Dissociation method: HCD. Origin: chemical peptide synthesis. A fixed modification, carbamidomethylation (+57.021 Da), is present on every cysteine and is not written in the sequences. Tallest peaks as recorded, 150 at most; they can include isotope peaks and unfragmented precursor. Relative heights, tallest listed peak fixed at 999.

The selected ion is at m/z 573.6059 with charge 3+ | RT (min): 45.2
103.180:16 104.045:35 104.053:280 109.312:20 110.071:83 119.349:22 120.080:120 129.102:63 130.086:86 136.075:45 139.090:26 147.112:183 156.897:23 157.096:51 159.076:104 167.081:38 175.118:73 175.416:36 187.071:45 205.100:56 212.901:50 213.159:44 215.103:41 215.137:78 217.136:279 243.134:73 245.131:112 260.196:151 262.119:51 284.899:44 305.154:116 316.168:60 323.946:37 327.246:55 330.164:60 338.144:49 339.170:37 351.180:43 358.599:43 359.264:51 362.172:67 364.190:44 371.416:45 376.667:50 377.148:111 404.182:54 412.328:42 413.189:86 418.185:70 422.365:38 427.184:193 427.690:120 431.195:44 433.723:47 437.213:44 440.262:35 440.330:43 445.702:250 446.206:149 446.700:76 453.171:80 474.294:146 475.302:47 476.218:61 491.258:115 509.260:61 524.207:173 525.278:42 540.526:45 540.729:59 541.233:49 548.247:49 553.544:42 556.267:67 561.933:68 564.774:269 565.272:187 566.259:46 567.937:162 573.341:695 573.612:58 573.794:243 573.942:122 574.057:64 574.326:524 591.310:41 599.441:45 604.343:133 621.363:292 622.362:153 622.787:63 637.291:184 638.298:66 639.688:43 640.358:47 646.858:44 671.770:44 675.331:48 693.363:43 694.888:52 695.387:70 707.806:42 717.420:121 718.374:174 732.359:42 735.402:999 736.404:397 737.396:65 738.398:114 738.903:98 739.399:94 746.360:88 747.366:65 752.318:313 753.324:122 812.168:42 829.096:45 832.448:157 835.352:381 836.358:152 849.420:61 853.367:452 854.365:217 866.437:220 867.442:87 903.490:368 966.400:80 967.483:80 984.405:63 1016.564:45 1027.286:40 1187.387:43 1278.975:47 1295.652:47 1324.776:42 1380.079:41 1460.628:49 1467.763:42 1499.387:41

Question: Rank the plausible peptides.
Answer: DAEHALDTMNFDVIK (confident)

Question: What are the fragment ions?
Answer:
104.053,Imm-M
110.071,Imm-H
120.080,Imm-F
129.102,y1-H2O
130.086,y1-NH3
147.112,y1
159.076,a2
187.071,b2
213.159,internal VI
215.103,internal DV
260.196,y2
262.119,internal NF
330.164,internal LDT
338.144,internal AEH
359.264,y3
362.172,internal FDV
376.667,b7(2+)
418.185,b8-H2O(2+)
427.184,b8(2+)
427.690,b8(2+)+i
433.723,y7(2+)
437.213,internal HALD
453.171,b4
474.294,y4
475.302,y4+i
524.207,b5
540.729,b10-H2O(2+)
541.233,b10-H2O(2+)+i
621.363,y5
622.362,y5+i
637.291,b6
638.298,b6+i
671.770,b12-H2O(2+)
718.374,y6-NH3
735.402,y6
736.404,y6+i
752.318,b7
753.324,b7+i
835.352,b8-H2O
836.358,b8-H2O+i
849.420,y7-NH3
853.367,b8
854.365,b8+i
866.437,y7
867.442,y7+i
966.400,b9-H2O
967.483,y8
984.405,b9

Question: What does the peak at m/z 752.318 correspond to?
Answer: mz=752.318; ion=b7; description=the first 7 residues (DAEHALD), charge 1+

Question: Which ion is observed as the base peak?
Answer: At m/z 735.402 the ion is y6, which denotes the last 6 residues (NFDVIK), charge 1+.

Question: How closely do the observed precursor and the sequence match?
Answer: By calculation the m/z is 573.6067, which means an error of -1.3 ppm.